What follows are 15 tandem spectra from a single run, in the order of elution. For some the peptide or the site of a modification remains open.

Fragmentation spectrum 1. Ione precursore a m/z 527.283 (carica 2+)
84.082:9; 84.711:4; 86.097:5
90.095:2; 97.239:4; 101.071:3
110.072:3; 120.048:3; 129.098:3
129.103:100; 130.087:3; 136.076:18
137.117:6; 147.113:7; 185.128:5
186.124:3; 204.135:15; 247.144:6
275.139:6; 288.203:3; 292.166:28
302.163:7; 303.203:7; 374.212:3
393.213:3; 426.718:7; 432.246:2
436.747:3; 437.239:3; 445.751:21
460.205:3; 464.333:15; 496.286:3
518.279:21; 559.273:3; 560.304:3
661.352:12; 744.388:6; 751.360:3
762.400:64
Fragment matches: 84.082 [immonium K-NH3]; 101.071 [immonium Q]; 129.103 [y(1)-H2O]; 130.087 [y(1)-NH3]; 136.076 [immonium Y]; 147.113 [y(1)]; 186.124 [y(2)-H2O]; 204.135 [y(2)]; 275.139 [b(2)-NH3]; 292.166 [b(2)]; 303.203 [y(3)]; 393.213 [b(3)]; 432.246 [y(4)]; 436.747 [y(8)-H2O++]; 437.239 [y(8)-NH3++]; 445.751 [y(8)++]; 460.205 [internal-TTQE]; 518.279 [precursor-H2O++]; 560.304 [y(5)]; 661.352 [y(6)]; 744.388 [y(7)-H2O]; 751.360 [b(6)]; 762.400 [y(7)]
Sequences that fit: {"YKTTQEVGK": "99%"}
Chemical formula: C46H76N12O16
Theoretical neutral mass: 1052.5502 Da
Share of listed intensity explained: 81%
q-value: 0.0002
Protein: non-specific serine/threonine protein kinase (Pak3, A0A0B4KGS4)
Residues whose order the peaks leave open: none

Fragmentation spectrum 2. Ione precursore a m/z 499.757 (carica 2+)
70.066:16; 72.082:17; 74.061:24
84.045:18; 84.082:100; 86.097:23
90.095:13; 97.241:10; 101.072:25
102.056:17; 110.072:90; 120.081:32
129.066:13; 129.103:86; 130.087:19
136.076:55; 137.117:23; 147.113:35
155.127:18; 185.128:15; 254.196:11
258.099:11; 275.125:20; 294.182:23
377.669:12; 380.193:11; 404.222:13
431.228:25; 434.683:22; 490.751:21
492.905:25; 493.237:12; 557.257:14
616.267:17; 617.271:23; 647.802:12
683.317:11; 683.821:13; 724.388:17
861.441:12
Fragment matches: 72.082 [immonium V]; 74.061 [immonium T]; 84.045 [immonium E-H2O]; 84.082 [immonium K-NH3]; 102.056 [immonium E]; 110.072 [immonium H]; 120.081 [immonium F]; 129.103 [y(1)-H2O]; 130.087 [y(1)-NH3]; 147.113 [y(1)]; 275.125 [b(2)]; 294.182 [y(2)]; 431.228 [y(7)++]; 490.751 [precursor-H2O++]; 724.388 [y(6)]; 861.441 [y(7)]
Sequences that fit: {"HHTETVFK": "98%"}
Chemical formula: C45H67N13O13
Theoretical neutral mass: 997.4981 Da
Share of listed intensity explained: 57%
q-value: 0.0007
Residues whose order the peaks leave open: T3-V6

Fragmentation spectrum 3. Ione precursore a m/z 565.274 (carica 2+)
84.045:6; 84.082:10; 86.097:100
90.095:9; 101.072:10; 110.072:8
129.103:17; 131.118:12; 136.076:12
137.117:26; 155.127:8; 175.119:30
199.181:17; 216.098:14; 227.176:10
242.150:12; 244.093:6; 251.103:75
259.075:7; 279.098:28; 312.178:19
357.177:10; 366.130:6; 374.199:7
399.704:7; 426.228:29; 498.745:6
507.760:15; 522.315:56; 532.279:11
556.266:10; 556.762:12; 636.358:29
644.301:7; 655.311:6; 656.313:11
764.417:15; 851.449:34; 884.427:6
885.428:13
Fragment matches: 84.045 [immonium Q-NH3]; 86.097 [immonium L/I]; 101.072 [immonium Q]; 110.072 [immonium H]; 136.076 [immonium Y]; 175.119 [y(1)]; 216.098 [internal-SQ]; 251.103 [a(2)]; 279.098 [b(2)]; 312.178 [y(2)]; 366.130 [b(3)]; 374.199 [y(6)-NH3++]; 426.228 [y(7)++]; 507.760 [y(8)++]; 522.315 [y(4)]; 556.266 [precursor-H2O++]; 556.762 [precursor-NH3++]; 636.358 [y(5)]; 764.417 [y(6)]; 851.449 [y(7)]
Sequences that fit: {"DYSQNPLHR": "99%"}
Chemical formula: C48H72N16O16
Theoretical neutral mass: 1128.5312 Da
Share of listed intensity explained: 71%
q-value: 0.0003
Protein: Hephaestus, isoform Y (heph, A0A0B4K6W9)
Residues whose order the peaks leave open: P6-L7

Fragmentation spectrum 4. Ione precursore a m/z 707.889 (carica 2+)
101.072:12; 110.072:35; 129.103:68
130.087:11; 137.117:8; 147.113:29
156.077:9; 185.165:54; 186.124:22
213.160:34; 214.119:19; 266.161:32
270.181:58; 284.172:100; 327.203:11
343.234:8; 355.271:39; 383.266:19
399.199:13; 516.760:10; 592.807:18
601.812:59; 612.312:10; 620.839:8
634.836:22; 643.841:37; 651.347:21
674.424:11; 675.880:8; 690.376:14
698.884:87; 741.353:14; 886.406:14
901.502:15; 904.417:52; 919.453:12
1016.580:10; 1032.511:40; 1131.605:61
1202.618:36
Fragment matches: 110.072 [immonium H]; 129.103 [y(1)-H2O]; 130.087 [y(1)-NH3]; 147.113 [y(1)]; 185.165 [a(2)]; 186.124 [internal-NV-CO]; 213.160 [b(2)]; 214.119 [internal-NV]; 266.161 [y(2)-H2O]; 270.181 [b(3)]; 284.172 [y(2)]; 355.271 [a(4)]; 383.266 [b(4)]; 399.199 [y(3)]; 516.760 [y(8)++]; 592.807 [y(10)-H2O++]; 601.812 [y(10)++]; 612.312 [y(5)]; 634.836 [b(11)++]; 651.347 [y(11)++]; 674.424 [b(6)]; 698.884 [precursor-H2O++]; 741.353 [y(6)]; 886.406 [y(7)-H2O]; 904.417 [y(7)]; 1016.580 [b(9)]; 1032.511 [y(8)]; 1131.605 [b(10)]; 1202.618 [y(10)]
Sequences that fit: {"LVGLKYENVDHK": "99%"}
Chemical formula: C64H103N17O19
Theoretical neutral mass: 1413.7616 Da
Share of listed intensity explained: 87%
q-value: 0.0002
Protein: Failed axon connections (fax, Q95RI5)
Residues whose order the peaks leave open: N8-V9

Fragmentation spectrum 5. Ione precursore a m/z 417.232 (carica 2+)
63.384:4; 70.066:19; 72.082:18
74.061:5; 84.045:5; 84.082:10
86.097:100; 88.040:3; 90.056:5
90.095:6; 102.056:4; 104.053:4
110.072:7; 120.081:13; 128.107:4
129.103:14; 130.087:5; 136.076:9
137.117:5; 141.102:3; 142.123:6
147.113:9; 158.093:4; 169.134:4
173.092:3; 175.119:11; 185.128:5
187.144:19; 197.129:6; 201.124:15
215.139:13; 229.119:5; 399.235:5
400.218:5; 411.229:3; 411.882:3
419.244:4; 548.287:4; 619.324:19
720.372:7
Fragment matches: 74.061 [immonium T]; 84.045 [immonium E-H2O]; 86.097 [immonium L/I]; 102.056 [immonium E]; 104.053 [immonium M]; 158.093 [y(1)-NH3]; 173.092 [internal-TA]; 175.119 [y(1)]; 187.144 [a(2)]; 197.129 [b(2)-H2O]; 215.139 [b(2)]; 419.244 [y(3)]; 548.287 [y(4)]; 619.324 [y(5)]; 720.372 [y(6)]
Sequences that fit: {"LTAELMR": "98%"}
Chemical formula: C35H64N10O11S
Theoretical neutral mass: 832.4477 Da
Share of listed intensity explained: 53%
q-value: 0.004
Residues whose order the peaks leave open: L5-M6

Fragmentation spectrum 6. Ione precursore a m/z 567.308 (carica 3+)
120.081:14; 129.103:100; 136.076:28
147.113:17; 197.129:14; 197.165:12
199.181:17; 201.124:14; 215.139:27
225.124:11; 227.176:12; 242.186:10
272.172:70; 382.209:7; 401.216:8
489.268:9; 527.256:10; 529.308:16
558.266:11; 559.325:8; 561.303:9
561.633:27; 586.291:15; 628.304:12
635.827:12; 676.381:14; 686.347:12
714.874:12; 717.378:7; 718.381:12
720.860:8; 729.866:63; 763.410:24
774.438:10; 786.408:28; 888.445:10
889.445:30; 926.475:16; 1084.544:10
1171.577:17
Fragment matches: 120.081 [immonium F]; 136.076 [immonium Y]; 201.124 [internal-LS]; 242.186 [b(2)]; 272.172 [y(2)]; 382.209 [y(6)++]; 401.216 [y(3)]; 529.308 [y(4)]; 561.303 [precursor-H2O+++]; 561.633 [precursor-NH3+++]; 586.291 [y(10)++]; 635.827 [y(11)++]; 676.381 [y(5)]; 686.347 [y(12)++]; 714.874 [b(13)++]; 720.860 [y(13)-H2O++]; 729.866 [y(13)++]; 763.410 [y(6)]; 774.438 [b(8)]; 786.408 [y(14)++]; 926.475 [y(7)]; 1084.544 [y(9)]
Sequences that fit: {"KLSTVSSAYSFKEPR": "99%"}
Chemical formula: C76H122N20O24
Theoretical neutral mass: 1698.8941 Da
Share of listed intensity explained: 56%
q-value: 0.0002
Protein: Drebrin-like protein (Abp1, Q9VU84)
Residues whose order the peaks leave open: S7-A8, P14-R15

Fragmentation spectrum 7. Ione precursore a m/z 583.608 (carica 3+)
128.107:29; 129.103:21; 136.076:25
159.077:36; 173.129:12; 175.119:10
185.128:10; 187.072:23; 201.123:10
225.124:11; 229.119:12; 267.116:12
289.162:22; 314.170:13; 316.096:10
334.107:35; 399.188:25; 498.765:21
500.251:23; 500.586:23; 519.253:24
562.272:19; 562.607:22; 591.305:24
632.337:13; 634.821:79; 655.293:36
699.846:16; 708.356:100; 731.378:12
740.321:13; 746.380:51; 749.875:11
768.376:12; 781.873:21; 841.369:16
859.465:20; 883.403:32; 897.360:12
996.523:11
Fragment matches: 159.077 [a(2)]; 175.119 [y(1)]; 187.072 [b(2)]; 289.162 [y(2)]; 316.096 [b(3)-H2O]; 334.107 [b(3)]; 498.765 [y(8)++]; 519.253 [y(4)]; 562.272 [precursor-CH4SO+++]; 562.607 [precursor-CH4SO+++ iso1]; 591.305 [y(10)++]; 632.337 [y(5)]; 634.821 [y(11)++]; 699.846 [y(12)-NH3++]; 708.356 [y(12)++]; 746.380 [y(6)]; 749.875 [y(13)-CH4SO++]; 781.873 [y(13)++]; 859.465 [y(7)]; 996.523 [y(8)]
Sequences that fit: {"DAM[Oxidation]FSGQHINITENR": "99%"}
Chemical formula: C72H113N23O26S
Theoretical neutral mass: 1747.7948 Da
Share of listed intensity explained: 61%
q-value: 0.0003
Protein: Glucose-6-phosphate isomerase (Pgi, P52029)
Residues whose order the peaks leave open: D1-A2, G6-Q7, T12-E13

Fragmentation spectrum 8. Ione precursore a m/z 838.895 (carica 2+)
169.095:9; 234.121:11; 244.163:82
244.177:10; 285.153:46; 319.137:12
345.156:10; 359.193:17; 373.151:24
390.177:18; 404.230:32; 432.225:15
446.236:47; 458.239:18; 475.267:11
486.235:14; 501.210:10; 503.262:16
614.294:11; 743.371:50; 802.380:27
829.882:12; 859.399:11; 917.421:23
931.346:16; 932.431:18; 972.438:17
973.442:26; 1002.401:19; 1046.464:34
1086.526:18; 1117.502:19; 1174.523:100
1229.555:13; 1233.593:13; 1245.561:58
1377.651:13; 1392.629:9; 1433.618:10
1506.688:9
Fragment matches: 244.163 [y(2)]; 285.153 [b(3)]; 359.193 [y(3)]; 390.177 [internal-GNFA]; 404.230 [a(4)]; 432.225 [b(4)]; 475.267 [a(5)]; 486.235 [b(5)-NH3]; 503.262 [b(5)]; 614.294 [b(7)-NH3]; 829.882 [precursor-H2O++]; 917.421 [y(8)]; 1046.464 [y(9)]; 1117.502 [y(10)]; 1174.523 [y(11)]; 1245.561 [y(12)]; 1392.629 [y(13)]; 1433.618 [b(14)]
Sequences that fit: {"LGNFAGAEDTENVDPK": "99%"}
Chemical formula: C71H109N19O28
Theoretical neutral mass: 1675.7689 Da
Share of listed intensity explained: 57%
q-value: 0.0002
Residues whose order the peaks leave open: L1-N3, D9-V13, P15-K16

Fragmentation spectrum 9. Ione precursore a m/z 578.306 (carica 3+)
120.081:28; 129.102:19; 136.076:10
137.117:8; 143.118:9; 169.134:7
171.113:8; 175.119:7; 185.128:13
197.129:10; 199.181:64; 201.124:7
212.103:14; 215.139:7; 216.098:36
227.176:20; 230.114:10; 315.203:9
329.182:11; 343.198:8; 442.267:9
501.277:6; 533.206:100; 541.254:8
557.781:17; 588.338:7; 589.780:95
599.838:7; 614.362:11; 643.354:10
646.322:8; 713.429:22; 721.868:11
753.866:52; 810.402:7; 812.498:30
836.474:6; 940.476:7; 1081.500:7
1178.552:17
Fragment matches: 120.081 [immonium F]; 175.119 [y(1)]; 199.181 [a(2)]; 201.124 [internal-IS]; 216.098 [internal-SQ]; 227.176 [b(2)]; 329.182 [internal-ISQ]; 442.267 [b(4)]; 541.254 [y(8)++]; 557.781 [y(9)-CH4SO++]; 589.780 [y(9)++]; 646.322 [y(10)++]; 721.868 [y(12)-CH4SO++]; 753.866 [y(12)++]; 810.402 [y(13)++]; 1081.500 [y(8)]; 1178.552 [y(9)]
Sequences that fit: {"LISQIPPKEEEM[Oxidation]FR": "90%"}
Chemical formula: C77H125N19O24S
Theoretical neutral mass: 1731.8866 Da
Share of listed intensity explained: 54%
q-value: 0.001
Protein: Proline dehydrogenase 1, mitochondrial (slgA, Q04499)
Residues whose order the peaks leave open: S3-Q4, P7-F13

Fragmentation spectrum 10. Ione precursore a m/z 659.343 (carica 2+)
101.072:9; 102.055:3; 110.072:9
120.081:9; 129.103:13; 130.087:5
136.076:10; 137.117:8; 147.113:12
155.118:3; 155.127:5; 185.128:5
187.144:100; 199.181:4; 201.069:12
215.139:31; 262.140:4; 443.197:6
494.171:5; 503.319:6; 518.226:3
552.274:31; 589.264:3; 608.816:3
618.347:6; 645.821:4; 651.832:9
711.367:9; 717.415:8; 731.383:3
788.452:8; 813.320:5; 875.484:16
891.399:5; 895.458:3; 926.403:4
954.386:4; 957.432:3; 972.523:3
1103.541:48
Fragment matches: 129.103 [y(1)-H2O]; 130.087 [y(1)-NH3]; 147.113 [y(1)]; 187.144 [a(2)]; 215.139 [b(2)]; 262.140 [y(2)]; 443.197 [b(3)]; 503.319 [y(4)]; 552.274 [y(9)++]; 608.816 [y(10)++]; 618.347 [y(5)]; 717.415 [y(6)]; 788.452 [y(7)]; 875.484 [y(8)]; 1103.541 [y(9)]
Sequences that fit: {"TIC[Nethylmaleimide]SAVDKLDK": "99%"}
Chemical formula: C56H96N14O20S
Theoretical neutral mass: 1316.6646 Da
Share of listed intensity explained: 68%
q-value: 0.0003
Protein: histidine--tRNA ligase (HisRS, Q8IQX8)
Residues whose order the peaks leave open: K8-L9

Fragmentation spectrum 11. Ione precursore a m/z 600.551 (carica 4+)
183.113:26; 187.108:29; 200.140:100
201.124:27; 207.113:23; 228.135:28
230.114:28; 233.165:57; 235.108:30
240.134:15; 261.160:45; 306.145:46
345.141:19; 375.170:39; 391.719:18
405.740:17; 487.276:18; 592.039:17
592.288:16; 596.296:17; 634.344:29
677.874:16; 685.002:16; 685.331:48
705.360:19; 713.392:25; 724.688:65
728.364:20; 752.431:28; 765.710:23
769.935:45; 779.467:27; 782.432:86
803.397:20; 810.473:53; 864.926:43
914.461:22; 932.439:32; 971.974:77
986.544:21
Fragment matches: 187.108 [y(2)-NH3]; 200.140 [a(2)]; 228.135 [b(2)]; 345.141 [internal-TQD]; 596.296 [precursor-NH3++++]; 724.688 [y(18)+++]; 864.926 [y(14)++]; 914.461 [y(15)++]; 971.974 [y(16)++]
Sequences that fit: {"NLTQDVSEDKLKEQFEQYGK": "60%", "other": "40%"}

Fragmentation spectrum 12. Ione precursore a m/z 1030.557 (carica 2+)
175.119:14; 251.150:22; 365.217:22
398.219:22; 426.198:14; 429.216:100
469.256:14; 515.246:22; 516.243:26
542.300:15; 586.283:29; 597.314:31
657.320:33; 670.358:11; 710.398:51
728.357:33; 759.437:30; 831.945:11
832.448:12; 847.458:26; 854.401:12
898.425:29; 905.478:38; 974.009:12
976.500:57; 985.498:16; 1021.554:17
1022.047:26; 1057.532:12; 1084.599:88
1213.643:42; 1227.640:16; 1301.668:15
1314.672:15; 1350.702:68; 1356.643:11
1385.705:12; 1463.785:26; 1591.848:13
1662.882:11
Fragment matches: 175.119 [y(1)]; 251.150 [b(2)]; 398.219 [b(3)]; 469.256 [b(4)]; 597.314 [b(5)]; 710.398 [b(6)]; 759.437 [y(7)]; 831.945 [y(15)++]; 832.448 [y(15)++ iso1]; 847.458 [b(7)]; 905.478 [y(16)++]; 974.009 [y(17)++]; 976.500 [b(8)]; 1021.554 [precursor-H2O++]; 1022.047 [precursor-H2O++ iso1]; 1084.599 [y(10)]; 1213.643 [y(11)]; 1301.668 [b(11)]; 1350.702 [y(12)]; 1463.785 [y(13)]; 1591.848 [y(14)]; 1662.882 [y(15)]
Sequences that fit: {"LHFAQLHEPIDTLAEAVR": "99%"}
Chemical formula: C93H146N26O27
Theoretical neutral mass: 2059.0851 Da
Share of listed intensity explained: 60%
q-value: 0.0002
Residues whose order the peaks leave open: P9-D11, T12-V17

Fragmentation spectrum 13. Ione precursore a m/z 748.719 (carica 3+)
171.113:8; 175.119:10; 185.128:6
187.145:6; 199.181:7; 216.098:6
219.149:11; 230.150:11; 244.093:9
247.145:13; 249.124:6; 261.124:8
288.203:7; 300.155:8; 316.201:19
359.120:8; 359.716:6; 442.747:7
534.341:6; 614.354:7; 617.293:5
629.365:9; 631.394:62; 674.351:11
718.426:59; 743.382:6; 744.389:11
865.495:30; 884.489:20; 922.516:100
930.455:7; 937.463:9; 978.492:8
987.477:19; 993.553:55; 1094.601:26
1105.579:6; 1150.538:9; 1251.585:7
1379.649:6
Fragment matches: 175.119 [y(1)]; 185.128 [internal-AL]; 216.098 [internal-TN]; 219.149 [internal-FV-CO]; 230.150 [b(2)]; 244.093 [internal-DQ]; 247.145 [internal-FV]; 288.203 [y(2)]; 300.155 [internal-ALD]; 316.201 [y(5)++]; 359.120 [internal-DQD]; 359.716 [y(6)++]; 534.341 [y(4)]; 617.293 [b(11)-H2O++]; 629.365 [b(6)]; 631.394 [y(5)]; 718.426 [y(6)]; 744.389 [b(7)]; 865.495 [y(7)]; 922.516 [y(8)]; 987.477 [b(9)]; 993.553 [y(9)]; 1094.601 [y(10)]; 1150.538 [b(10)]; 1251.585 [b(11)]; 1379.649 [b(13)]
Sequences that fit: {"TKTNALDQDYTAGFSPFVLR": "99%"}
Chemical formula: C101H154N26O32
Theoretical neutral mass: 2243.1222 Da
Share of listed intensity explained: 82%
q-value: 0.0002
Protein: RNA-binding protein NOB1 (Dmel\CG2972, Q9W2Y4)
Residues whose order the peaks leave open: T1-K2, T3-L6, Q8-D9, F17-V18

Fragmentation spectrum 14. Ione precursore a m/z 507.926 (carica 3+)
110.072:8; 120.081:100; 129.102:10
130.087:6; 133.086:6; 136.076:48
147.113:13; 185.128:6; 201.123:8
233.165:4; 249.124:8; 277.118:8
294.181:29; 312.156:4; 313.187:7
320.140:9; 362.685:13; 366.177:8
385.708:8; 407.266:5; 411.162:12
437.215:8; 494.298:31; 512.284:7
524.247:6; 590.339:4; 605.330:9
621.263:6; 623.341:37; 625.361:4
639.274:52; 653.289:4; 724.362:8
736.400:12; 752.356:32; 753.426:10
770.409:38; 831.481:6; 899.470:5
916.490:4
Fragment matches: 110.072 [immonium H]; 120.081 [immonium F]; 129.102 [y(1)-H2O]; 130.087 [y(1)-NH3]; 147.113 [y(1)]; 201.123 [a(2)]; 249.124 [internal-FE-CO]; 277.118 [internal-FE]; 294.181 [y(2)]; 320.140 [b(6)++]; 366.177 [b(3)]; 385.708 [y(6)++]; 407.266 [y(3)]; 411.162 [internal-HASD]; 437.215 [b(4)]; 494.298 [y(4)]; 524.247 [b(5)]; 605.330 [y(5)-H2O]; 621.263 [b(6)-H2O]; 623.341 [y(5)]; 639.274 [b(6)]; 724.362 [a(7)]; 752.356 [b(7)]; 770.409 [y(6)]
Sequences that fit: {"VEHASDIFESIFK": "99%"}
Chemical formula: C70H104N16O22
Theoretical neutral mass: 1520.7511 Da
Share of listed intensity explained: 76%
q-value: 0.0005
Protein: Phosphatidylinositol-3-phosphatase SAC1 (Sac1, Q9W0I6)
Residues whose order the peaks leave open: V1-H3

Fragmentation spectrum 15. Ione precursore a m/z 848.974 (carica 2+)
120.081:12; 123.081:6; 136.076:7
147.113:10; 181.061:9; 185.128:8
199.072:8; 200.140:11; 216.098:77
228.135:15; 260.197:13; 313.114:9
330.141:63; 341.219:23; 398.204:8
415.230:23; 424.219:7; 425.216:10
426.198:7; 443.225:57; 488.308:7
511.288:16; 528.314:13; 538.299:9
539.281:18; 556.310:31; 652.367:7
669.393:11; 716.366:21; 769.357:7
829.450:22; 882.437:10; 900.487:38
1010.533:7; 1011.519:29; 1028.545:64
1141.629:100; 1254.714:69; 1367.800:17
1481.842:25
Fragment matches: 147.113 [y(1)]; 185.128 [internal-AL]; 199.072 [b(2)-NH3]; 200.140 [internal-NL-CO]; 216.098 [b(2)]; 228.135 [internal-NL]; 260.197 [y(2)]; 313.114 [b(3)-NH3]; 330.141 [b(3)]; 341.219 [internal-NLL]; 415.230 [a(4)]; 425.216 [b(4)-H2O]; 426.198 [b(4)-NH3]; 443.225 [b(4)]; 488.308 [y(4)]; 528.314 [a(5)]; 538.299 [b(5)-H2O]; 539.281 [b(5)-NH3]; 556.310 [b(5)]; 652.367 [b(6)-NH3]; 669.393 [b(6)]; 716.366 [y(5)]; 829.450 [y(6)]; 900.487 [y(7)]; 1010.533 [y(8)-H2O]; 1011.519 [y(8)-NH3]; 1028.545 [y(8)]; 1141.629 [y(9)]; 1254.714 [y(10)]; 1367.800 [y(11)]; 1481.842 [y(12)]
Sequences that fit: {"SQNLLIQALC[Nethylmaleimide]DILK": "99%"}
Chemical formula: C75H129N19O23S
Theoretical neutral mass: 1695.9229 Da
Share of listed intensity explained: 91%
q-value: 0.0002
Protein: Ubiquitin carboxyl-terminal hydrolase MINDY-3 homolog (mindy3, Q9VWN5)
Residues whose order the peaks leave open: S1-Q2, D11-I12

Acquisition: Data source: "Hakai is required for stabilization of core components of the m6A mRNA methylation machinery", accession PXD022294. Sampled organism(s): Drosophila melanogaster. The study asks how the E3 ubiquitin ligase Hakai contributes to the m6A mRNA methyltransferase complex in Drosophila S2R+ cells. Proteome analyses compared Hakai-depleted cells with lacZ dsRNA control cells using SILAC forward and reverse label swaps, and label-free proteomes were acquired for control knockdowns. S2R+ cells depleted by dsRNA over 6 days, MG132 for 6 h before RIPA lysis; SILAC heavy/light lysates mixed 1:1, in-gel trypsin digestion, C18 StageTips; LC-MS/MS on Q Exactive Plus, MaxQuant quantification. Recorded for this sample: strain: S2R+; material: cells; silac mix: Hakai knockdown (heavy) vs lacZ control knockdown (light), forward. Proteins were proteolysed with trypsin. The measurements used Q Exactive Plus as the mass spectrometer and HCD for fragmentation.